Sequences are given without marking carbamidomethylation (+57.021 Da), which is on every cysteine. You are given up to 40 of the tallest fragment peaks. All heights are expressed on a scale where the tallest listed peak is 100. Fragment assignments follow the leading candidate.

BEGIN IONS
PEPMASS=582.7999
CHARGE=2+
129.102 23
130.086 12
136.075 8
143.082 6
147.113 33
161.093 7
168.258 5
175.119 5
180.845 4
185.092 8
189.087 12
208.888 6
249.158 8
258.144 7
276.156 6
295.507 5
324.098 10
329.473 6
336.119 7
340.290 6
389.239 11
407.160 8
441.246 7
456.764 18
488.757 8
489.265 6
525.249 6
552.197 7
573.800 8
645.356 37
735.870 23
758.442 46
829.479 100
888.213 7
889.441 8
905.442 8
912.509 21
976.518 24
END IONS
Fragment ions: y1 +K at 147.113; y2 +E at 276.156; y3 +L at 389.239; y5 +QQ at 645.356; y6 +L at 758.442; y7 +A at 829.479; y8 +M[Oxidation] at 976.518; y8(2+) at 488.757; b2 +ST at 189.087; b3 +M[Oxidation] at 336.119; b4 +A at 407.160; b8 at 889.441; y1-18 at 129.102; y1-17 at 130.086; y2-18 at 258.144; y8-64 at 912.509; y8-64(2+) at 456.764; a2 at 161.093; parent-18(2+) at 573.800; int(ALQQ) at 441.246
Rank 1: STM[Oxidation]ALQQLEK
Chance of being right: 99%
Lower-ranked matches: none found
Chemical formula: C48H85N13O18S | Mass error: -0.3 ppm | Share of listed intensity explained: 75% | Backbone bonds with an ion: 7 of 9 | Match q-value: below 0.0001 | Measured neutral mass: 1163.585 Da | Residues the ladder does not order: S1-T2

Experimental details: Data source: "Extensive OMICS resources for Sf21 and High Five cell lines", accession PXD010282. Organisms in this study: Spodoptera frugiperda and Trichoplusia ni. The sample: strain: High Five; material: cells; extract: tryptic peptides, high pH reversed-phase prefractionated; method: MaxQuant Andromeda peak list, HCD FTMS. Proteolytic enzyme: trypsin. Charge deconvolution was applied to those fragments whose charge was readable.